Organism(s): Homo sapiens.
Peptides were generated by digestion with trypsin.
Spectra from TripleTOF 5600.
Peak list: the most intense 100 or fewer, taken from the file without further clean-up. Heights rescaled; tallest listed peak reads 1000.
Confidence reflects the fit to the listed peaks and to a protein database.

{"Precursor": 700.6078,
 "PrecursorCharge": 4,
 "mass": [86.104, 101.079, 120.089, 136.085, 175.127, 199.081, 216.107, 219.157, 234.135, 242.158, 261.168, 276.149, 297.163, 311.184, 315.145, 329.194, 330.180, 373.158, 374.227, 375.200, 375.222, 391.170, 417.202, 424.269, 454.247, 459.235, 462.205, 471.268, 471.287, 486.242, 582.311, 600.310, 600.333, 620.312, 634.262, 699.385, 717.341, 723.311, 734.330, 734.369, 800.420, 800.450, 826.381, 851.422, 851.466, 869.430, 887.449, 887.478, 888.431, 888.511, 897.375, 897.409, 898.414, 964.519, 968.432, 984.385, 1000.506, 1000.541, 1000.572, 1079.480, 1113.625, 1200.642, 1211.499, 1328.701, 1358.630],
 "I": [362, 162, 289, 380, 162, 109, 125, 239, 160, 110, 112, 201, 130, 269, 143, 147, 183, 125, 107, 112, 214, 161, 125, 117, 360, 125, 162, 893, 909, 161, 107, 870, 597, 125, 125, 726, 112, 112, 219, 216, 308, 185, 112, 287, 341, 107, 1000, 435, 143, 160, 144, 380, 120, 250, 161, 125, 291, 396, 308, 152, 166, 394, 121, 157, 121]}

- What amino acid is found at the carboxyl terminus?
  R, arginine.

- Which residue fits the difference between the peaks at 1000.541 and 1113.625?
  Observed 113.084, residue mass 113.084, matched to leucine or isoleucine (L/I).

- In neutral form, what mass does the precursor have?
  2798.402 Da, from (m/z − 1.00728) × 4.

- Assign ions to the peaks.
  y4+ = 471.268 | y5+ = 600.310 | y7+ = 800.420 | y8+ = 887.449 | y9+ = 1000.541 | y10+ = 1113.625 | y11+ = 1200.642 | y12+ = 1328.701 | b3+ = 375.200 | b6+ = 620.312 | b7+ = 734.330 | b8+ = 897.409 | b9+ = 968.432 | y4-NH3+ = 454.247 | y5-H2O+ = 582.311 | y8-H2O+ = 869.430 | b10-H2O+ = 1079.480 | b8+ 13C = 898.414

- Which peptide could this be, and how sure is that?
  VFQSSANYAENFIQSIISTVEPAQR, probability 0.99

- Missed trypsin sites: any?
  Count: 0.